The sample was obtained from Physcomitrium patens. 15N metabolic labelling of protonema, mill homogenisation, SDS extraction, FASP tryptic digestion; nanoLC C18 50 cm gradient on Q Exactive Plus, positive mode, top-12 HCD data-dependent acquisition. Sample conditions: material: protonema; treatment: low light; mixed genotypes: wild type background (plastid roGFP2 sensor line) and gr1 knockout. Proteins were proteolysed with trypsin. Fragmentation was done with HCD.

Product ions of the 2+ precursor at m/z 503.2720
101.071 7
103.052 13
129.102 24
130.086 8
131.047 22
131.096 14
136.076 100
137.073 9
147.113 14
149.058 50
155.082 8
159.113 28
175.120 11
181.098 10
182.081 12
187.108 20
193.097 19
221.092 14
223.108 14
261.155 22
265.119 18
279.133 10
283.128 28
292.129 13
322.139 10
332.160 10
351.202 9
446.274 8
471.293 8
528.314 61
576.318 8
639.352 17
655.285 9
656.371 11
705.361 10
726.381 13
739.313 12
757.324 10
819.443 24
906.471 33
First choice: VSYQGPINK - confident
PTMs: none | Elemental formula: C45H72N12O14 | Monoisotopic mass: 1004.5291 Da | Precursor error: +0.3 ppm | Backbone bonds with an ion: 7 of 8 | Protein: DUF1579 domain-containing protein (PHYPA_026103, A0A2K1IRS8) | Species: Physcomitrium patens | Residues the ladder does not order: P6-I7
Identified fragments: 136.076 immonium Y, 528.314 y5, 906.471 y8, 159.113 a2, 819.443 y7, 129.102 y1-H2O, 261.155 y2, 187.108 b2, 639.352 y6-NH3, 147.113 y1, 292.129 int(YQ), 656.371 y6, 332.160 b3-H2O, 130.086 y1-NH3, 471.293 y4, 155.082 int(GP), 101.071 immonium Q